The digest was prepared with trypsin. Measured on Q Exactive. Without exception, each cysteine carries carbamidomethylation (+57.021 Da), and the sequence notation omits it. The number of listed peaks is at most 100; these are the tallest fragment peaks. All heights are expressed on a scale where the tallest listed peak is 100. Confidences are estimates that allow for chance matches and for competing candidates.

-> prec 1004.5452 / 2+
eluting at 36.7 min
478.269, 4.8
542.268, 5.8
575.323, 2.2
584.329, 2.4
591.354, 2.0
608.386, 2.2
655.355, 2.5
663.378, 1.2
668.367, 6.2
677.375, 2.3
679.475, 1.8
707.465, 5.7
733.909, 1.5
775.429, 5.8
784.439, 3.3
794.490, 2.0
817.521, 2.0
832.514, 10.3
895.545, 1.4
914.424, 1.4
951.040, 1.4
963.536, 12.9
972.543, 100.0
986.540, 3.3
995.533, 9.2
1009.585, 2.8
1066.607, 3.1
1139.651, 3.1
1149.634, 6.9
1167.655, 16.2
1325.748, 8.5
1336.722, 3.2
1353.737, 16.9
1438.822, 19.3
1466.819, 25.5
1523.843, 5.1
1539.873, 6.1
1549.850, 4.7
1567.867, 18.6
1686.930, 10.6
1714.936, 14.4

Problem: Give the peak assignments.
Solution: 478.27 y_4-CH4SO+ | 542.27 y_4+ | 575.32 b_12-H2O++ | 584.33 b_12++ | 591.35 y_5-CH4SO+ | 608.39 b_6+ | 655.36 y_5+ | 668.37 b_13-H2O++ | 677.38 b_13++ | 707.47 b_7+ | 733.91 b_14++ | 775.43 b_15-H2O++ | 784.44 b_15++ | 794.49 b_8+ | 895.55 b_9+ | 972.54 prec-CH4SO++ | 995.53 prec-H2O++ | 1009.59 b_10+ | 1066.61 b_11+ | 1149.63 b_12-H2O+ | 1167.66 b_12+ | 1325.75 a_13+ | 1336.72 b_13-NH3+ | 1353.74 b_13+ | 1438.82 a_14+ | 1466.82 b_14+ | 1539.87 a_15+ | 1549.85 b_15-H2O+ | 1567.87 b_15+ | 1714.94 b_16+

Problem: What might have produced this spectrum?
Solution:
  RPAVALVSTNGTWITFM(ox)K, 99%

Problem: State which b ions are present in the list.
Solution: b6, b7, b8, b9, b10, b11, b12, b13, b14, b15 and b16.